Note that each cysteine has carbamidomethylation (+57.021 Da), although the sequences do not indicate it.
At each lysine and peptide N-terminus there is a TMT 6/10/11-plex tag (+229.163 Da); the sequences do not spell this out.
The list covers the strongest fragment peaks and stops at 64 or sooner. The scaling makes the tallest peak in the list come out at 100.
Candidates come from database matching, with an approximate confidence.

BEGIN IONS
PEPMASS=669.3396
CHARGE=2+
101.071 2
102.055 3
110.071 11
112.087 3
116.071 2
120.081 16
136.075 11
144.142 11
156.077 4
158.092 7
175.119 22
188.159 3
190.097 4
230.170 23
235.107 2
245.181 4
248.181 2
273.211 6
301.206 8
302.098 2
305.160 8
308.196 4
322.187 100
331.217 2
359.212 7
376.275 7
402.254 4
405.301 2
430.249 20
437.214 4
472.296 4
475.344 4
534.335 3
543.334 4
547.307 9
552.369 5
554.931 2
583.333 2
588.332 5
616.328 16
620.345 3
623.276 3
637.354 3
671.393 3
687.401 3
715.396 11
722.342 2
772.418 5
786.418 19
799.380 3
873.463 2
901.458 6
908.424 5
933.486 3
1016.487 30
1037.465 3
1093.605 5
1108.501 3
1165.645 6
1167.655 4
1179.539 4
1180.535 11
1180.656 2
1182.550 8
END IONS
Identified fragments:
  175.119 y1
  322.187 y2
  437.214 y3
  623.276 y5
  722.342 y6
  908.424 y7
  1037.465 y8
  301.206 b1
  430.249 b2
  616.328 b3
  715.396 b4
  772.418 b5
  901.458 b6
  1016.487 b7
  158.092 y1-NH3
  305.160 y2-NH3
  273.211 a1
  402.254 a2
  588.332 a3
  687.401 a4
  873.463 a6
  302.098 internal-GED
  102.055 imm(E)
  112.087 imm(R-NH3)
  120.081 imm(F)
  230.170 intact tag
Best hit: AEWVGEDFR (confidence 0.99)
Modified residues: only the fixed ones
Intensity explained: 63%
Bonds covered: 8 of 8
Source protein: Aerolysin-like C-terminal domain-containing protein (NEMVEDRAFT_v1g244996, A7SFW2)
Residues: 226-234
Observed mass: 1336.665 Da

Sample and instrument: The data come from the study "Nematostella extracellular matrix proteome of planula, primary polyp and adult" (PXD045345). The material is from Nematostella vectensis. Sample details: material: decellularized mesoglea (extracellular matrix). The digest was prepared with trypsin. For these measurements the instrument was Q Exactive.